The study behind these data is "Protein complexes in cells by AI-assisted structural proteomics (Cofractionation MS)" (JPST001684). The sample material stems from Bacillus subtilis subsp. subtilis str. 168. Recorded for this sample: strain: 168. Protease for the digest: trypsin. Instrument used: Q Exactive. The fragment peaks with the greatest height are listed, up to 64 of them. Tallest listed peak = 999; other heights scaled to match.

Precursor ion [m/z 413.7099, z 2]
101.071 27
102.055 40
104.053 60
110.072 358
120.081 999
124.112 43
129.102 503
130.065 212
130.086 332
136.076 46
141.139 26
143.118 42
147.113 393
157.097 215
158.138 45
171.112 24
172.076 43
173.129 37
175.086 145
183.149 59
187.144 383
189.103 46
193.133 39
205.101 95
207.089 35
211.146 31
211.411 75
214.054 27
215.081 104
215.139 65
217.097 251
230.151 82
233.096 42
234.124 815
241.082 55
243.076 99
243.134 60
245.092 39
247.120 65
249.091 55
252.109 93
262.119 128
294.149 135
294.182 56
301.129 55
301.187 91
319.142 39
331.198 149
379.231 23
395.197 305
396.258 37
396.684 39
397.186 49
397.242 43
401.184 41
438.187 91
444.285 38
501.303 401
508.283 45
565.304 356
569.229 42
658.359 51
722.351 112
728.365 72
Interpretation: NFGITM[Oxidation]K (very strong)
Mods: oxidation on M6
Formula: C36H59N9O11S
Calculated monoisotopic mass: 825.4055 Da
Precursor mass error: -0.3 ppm
Explained intensity: 63%
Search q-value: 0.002
Protein match: Polyamine aminopropyltransferase (speE, P70998)
Location: 13-19
Precursor neutral mass: 825.405 Da
Residues the ladder does not order: N1-F2
Fragment assignments:
y1: 147.113
y2: 294.149
y3: 395.197
y4: 508.283
y5: 565.304
b2: 262.119
b3: 319.142
y1-18: 129.102
y1-17: 130.086
y2-64: 230.151
y3-64: 331.198
y4-64: 444.285
y5-64: 501.303
b2-17: 245.092
b3-18: 301.129
a2: 234.124
internal GI-28: 143.118
internal GI: 171.112
internal IT-28: 187.144
internal IT: 215.139
internal TM[Oxidation]: 249.091
imm. M: 104.053
imm. F: 120.081